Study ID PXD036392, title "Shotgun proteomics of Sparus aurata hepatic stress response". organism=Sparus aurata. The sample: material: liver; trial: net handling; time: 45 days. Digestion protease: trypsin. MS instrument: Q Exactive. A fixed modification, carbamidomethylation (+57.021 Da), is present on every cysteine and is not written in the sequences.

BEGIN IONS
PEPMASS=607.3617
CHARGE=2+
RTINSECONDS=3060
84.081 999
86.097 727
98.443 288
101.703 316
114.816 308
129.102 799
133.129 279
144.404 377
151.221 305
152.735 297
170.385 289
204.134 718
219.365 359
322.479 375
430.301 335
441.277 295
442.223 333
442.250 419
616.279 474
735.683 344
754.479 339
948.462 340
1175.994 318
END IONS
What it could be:
* KEDAQLVILGK 60%
Measured neutral mass: 1212.709 Da
Annotation:
| m/z | ion |
|---|---|
| 84.08 | imm(K-NH3) |
| 129.10 | y1-H2O |
| 86.10 | imm(L/I) |
| 204.13 | y2 |
| 430.30 | y4 |